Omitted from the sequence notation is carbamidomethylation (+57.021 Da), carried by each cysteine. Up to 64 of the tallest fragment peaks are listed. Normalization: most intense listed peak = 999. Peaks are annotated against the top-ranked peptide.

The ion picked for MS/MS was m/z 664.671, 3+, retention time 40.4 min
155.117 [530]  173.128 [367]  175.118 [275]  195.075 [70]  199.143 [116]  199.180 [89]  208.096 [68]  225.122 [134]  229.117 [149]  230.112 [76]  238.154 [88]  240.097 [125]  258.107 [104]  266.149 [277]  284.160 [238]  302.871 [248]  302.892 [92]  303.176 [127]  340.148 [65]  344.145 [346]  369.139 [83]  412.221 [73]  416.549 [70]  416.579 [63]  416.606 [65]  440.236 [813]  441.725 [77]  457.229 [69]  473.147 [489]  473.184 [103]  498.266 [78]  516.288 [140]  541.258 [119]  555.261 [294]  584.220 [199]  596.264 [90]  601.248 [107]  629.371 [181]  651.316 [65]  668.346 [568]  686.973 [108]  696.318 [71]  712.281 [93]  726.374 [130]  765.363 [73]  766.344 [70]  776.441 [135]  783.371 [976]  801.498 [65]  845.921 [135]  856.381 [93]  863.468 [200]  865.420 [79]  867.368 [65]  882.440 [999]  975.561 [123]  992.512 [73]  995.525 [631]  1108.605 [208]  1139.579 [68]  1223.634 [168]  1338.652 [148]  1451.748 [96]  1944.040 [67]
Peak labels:
- 175.118: y1 +R
- 303.176: y2 +Q
- 440.236: y3 +H
- 555.261: y4 +D
- 668.346: y5 +L
- 783.371: y6 +D
- 882.440: y7 +V
- 441.725: y7^2+
- 995.525: y8 +L
- 498.266: y8^2+
- 1108.605: y9 +L
- 1223.634: y10 +D
- 1338.652: y11 +D
- 1451.748: y12 +L
- 726.374: y12^2+
- 284.160: b2 +[+42.0106]-LQ
- 412.221: b3 +Q
- 541.258: b4 +E
- 651.316: y5-17
- 765.363: y6-18
- 766.344: y6-17
- 865.420: y7-17
- 845.921: y14-18^2+
- 266.149: b2-18
- 867.368: b7-17
- 229.117: internal LD
- 230.112: internal QE-28
- 240.097: internal QE-18
- 258.107: internal QE
- 344.145: internal LDD
- 457.229: internal LDDL
- 473.184: internal ELDD
Best match: [+42.0106]-LQQELDDLLVDLDHQR (85%)
Chemical formula: C85H138N24O31; Calculated monoisotopic mass: 1990.9960 Da; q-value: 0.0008; Measured neutral mass: 1990.991 Da; Order not shown by the fragments: L1-Q2

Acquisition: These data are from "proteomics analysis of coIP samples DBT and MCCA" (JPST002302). The origin of the sample is Mus musculus. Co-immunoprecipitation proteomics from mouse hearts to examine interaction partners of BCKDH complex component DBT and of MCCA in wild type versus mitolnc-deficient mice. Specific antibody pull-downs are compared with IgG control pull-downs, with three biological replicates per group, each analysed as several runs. Recorded for this sample: genotype: wild type; treatment: anti-MCCA antibody pull-down. Proteins were cut into peptides with trypsin. The measurements used Q Exactive as the mass spectrometer and HCD for fragmentation.